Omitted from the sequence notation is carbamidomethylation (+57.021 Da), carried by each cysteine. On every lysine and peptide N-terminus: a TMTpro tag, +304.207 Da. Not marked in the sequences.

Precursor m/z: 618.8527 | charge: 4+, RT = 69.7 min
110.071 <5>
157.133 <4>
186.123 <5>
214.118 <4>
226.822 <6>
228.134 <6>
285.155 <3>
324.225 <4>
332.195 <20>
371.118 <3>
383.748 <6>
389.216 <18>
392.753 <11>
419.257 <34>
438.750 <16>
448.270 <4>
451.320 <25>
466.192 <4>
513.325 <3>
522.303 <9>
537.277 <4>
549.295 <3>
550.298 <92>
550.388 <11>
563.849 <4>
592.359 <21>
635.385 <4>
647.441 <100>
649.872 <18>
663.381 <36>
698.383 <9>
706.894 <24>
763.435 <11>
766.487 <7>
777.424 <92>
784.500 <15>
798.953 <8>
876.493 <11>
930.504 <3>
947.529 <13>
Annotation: 110.071 = imm. H, 186.123 = int. NV-28, 214.118 = int. NV, 228.134 = int. IN, 285.155 = int. NVA, 324.225 = y3^2+, 392.753 = y4^2+, 419.257 = b1, 448.270 = y5-17^2+, 451.320 = y1, 513.325 = y6^2+, 522.303 = a2, 550.298 = b2, 550.388 = y2, 563.849 = y7^2+, 592.359 = y8^2+, 635.385 = a3, 647.441 = y3, 649.872 = y9^2+, 663.381 = b3, 698.383 = y10-17^2+, 706.894 = y10^2+, 763.435 = y11^2+, 766.487 = y4-18, 777.424 = b4, 784.500 = y4, 798.953 = y12^2+, 876.493 = b5, 930.504 = b6-17, 947.529 = b6
Possible peptides: {"NMINVALNN[Deamidated]GTLQHPVK": 0.98}
Calculated mass: 2471.3816 Da
Precursor error: +0.1 ppm
Matched intensity: 88%
Backbone bonds with an ion: 15 of 16

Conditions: The sample was digested using trypsin. The experiment used Orbitrap Fusion Lumos as its mass spectrometer.